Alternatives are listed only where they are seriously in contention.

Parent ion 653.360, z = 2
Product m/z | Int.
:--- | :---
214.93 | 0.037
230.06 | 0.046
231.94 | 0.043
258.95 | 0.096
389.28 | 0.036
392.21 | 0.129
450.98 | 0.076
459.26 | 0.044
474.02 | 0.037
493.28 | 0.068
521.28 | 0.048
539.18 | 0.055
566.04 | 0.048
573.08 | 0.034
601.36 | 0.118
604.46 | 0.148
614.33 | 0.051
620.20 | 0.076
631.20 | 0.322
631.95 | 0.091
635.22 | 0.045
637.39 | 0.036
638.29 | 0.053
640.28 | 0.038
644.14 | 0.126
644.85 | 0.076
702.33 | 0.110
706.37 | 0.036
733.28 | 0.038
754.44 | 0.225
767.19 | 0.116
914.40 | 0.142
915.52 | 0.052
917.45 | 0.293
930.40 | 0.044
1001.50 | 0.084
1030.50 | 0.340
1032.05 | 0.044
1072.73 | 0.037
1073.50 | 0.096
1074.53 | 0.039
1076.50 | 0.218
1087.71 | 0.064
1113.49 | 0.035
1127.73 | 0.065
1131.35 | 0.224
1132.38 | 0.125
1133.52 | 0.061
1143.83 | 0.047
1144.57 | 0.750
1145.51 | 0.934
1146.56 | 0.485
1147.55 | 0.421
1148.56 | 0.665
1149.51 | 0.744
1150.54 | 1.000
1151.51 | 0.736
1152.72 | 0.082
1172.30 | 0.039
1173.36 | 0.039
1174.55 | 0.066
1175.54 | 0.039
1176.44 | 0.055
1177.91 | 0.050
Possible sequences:
1) (+304.21)-SFTNYITR (probable)
Modified residues: an iTRAQ 8-plex tag on the N-terminus
Chemical formula: C52[13C]7H92N15[15N]O17
Calculated monoisotopic mass: 1304.7032 Da
Intensity explained: 15%
Bonds covered: 6 of 7
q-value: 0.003
Measured neutral mass: 1304.705 Da
Order taken from the database: T7-R8
Ions assigned: 1030.50: b6; 917.45: b5; 754.44: b4; 914.40: y7; 392.21: b1; 644.14: prec-H2O++; 767.19: y6; 539.18: b2; 915.52: y7 M+1; 521.28: b2-H2O; 640.28: b3; 389.28: y3; 1113.49: b7-H2O

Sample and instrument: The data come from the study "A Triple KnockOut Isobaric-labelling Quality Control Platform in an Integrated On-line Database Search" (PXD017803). Sample species: Saccharomyces cerevisiae. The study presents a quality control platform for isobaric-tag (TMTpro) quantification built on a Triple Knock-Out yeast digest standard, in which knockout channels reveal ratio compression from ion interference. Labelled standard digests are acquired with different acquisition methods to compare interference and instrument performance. Proteolysis: trypsin. Spectra were acquired by CID fragmentation. Fragments were measured at unit resolution, so match them within 0.5 m/z.